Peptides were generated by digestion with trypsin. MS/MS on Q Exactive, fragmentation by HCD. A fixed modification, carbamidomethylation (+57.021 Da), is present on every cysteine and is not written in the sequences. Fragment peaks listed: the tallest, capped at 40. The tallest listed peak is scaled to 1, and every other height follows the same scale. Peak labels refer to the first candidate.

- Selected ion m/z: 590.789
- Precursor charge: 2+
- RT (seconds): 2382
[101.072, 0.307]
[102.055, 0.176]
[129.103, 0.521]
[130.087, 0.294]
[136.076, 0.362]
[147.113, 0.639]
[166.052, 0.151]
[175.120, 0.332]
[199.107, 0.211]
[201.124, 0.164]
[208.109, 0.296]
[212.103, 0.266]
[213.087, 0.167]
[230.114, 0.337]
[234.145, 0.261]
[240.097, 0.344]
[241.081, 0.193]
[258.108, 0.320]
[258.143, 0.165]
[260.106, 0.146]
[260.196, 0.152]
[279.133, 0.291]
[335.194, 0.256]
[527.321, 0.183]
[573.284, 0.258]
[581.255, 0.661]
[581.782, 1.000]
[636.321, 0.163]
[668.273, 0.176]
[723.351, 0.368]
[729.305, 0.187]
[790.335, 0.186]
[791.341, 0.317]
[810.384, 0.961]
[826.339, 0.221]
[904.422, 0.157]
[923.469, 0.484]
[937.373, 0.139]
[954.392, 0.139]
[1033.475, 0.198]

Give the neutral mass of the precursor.
Take the m/z, subtract 1.00728, multiply what remains by 2, and you get 1179.563 Da.

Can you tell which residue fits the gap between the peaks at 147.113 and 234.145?
The spacing comes out at 87.032. That corresponds to serine (S), residue mass 87.032.

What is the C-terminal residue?
Lysine (K)

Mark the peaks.
147.113 is y1 +K | 234.145 is y2 +S | 335.194 is y3 +T | 636.321 is y6 +SDV | 723.351 is y7 +S | 810.384 is y8 +S | 923.469 is y9 +I | 258.108 is b2 +QE | 129.103 is y1-H2O | 130.087 is y1-NH3 | 240.097 is b2-H2O | 241.081 is b2-NH3 | 729.305 is b7-H2O | 101.072 is a1 | 230.114 is a2 | 581.782 is prec-H2O²⁺ | 201.124 is IS internal | 102.055 is immonium E

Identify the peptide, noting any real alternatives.
QEISSSDVTSK
Certainty: 0.99